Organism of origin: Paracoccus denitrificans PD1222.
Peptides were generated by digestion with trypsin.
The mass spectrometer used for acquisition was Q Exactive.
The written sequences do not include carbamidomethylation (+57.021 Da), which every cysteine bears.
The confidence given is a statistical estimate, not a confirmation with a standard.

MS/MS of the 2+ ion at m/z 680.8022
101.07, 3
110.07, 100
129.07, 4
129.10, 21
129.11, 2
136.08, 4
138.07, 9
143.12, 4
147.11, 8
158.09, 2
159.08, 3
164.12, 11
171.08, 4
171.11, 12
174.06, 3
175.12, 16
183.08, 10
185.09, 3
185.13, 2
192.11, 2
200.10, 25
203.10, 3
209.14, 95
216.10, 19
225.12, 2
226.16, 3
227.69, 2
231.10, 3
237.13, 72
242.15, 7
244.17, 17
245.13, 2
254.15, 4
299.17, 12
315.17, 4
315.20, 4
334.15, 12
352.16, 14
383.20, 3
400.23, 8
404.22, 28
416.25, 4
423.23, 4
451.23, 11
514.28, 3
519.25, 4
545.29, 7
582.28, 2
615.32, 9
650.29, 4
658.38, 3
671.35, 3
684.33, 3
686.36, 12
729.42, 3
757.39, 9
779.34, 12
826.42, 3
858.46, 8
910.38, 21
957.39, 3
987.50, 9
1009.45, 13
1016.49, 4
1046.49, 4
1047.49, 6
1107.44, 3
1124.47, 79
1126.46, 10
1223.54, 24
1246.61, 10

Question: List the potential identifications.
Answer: HVDVMEMDAASR 0.99

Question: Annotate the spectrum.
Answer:
mz,ion
110.07,imm. H
158.09,y_1-NH3
159.08,AS internal
175.12,y_1
209.14,a_2
237.13,b_2
245.13,y_2-NH3
334.15,b_3-H2O
352.16,b_3
404.22,y_4
423.23,a_4
451.23,b_4
519.25,y_5
650.29,y_6
779.34,y_7
910.38,y_8
957.39,b_8
1009.45,y_9
1107.44,y_10-NH3
1124.47,y_10
1223.54,y_11
Likely also present: IGTTEEAIETAPK, 2+, precursor 680.35. Ions: y_1 147.11, b_2 171.11, y_2 244.17, y_3 315.20, y_4 416.25, y_5 545.29, y_6 658.38, y_7 729.42, y_8 858.46, y_9 987.50